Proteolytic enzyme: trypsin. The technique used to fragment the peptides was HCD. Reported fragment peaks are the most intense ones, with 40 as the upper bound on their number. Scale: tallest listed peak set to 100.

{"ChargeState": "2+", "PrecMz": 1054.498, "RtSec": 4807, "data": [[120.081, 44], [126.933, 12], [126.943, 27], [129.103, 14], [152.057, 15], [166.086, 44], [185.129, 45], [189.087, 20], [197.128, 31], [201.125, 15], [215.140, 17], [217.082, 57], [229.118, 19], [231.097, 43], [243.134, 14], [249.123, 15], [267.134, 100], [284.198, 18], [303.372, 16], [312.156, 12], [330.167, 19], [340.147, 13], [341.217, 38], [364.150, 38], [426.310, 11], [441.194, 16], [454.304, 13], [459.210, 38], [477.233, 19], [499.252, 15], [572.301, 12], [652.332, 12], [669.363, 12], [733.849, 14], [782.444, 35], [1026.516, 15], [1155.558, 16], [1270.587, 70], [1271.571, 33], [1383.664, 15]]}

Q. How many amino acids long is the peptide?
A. The peptide has 19 residues.

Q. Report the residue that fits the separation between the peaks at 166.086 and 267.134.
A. A difference of 101.048 is observed; it matches threonine (T), residue mass 101.048.

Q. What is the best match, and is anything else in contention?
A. IAVGIDNVEDEDLTELDTF (0.99)

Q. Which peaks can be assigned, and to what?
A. 120.081 immonium F; 166.086 y1; 185.129 b2; 189.087 int(DT-CO); 197.128 int(LT-H2O); 201.125 int(ID-CO); 215.140 int(LT); 217.082 int(DT); 229.118 int(ID); 231.097 int(TE); 243.134 int(EL); 249.123 y2-H2O; 267.134 y2; 284.198 b3; 312.156 int(DLT-H2O); 330.167 int(DLT); 341.217 b4; 364.150 y3-H2O; 426.310 a5; 454.304 b5; 459.210 int(EDLT); 477.233 y4-H2O; 782.444 b8; 1026.516 b10; 1155.558 b11; 1270.587 b12; 1383.664 b13

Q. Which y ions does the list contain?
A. y1 and y2.

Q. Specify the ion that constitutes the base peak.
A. The ion y2 accounts for m/z 267.134: the last 2 residues (TF), charge 1+.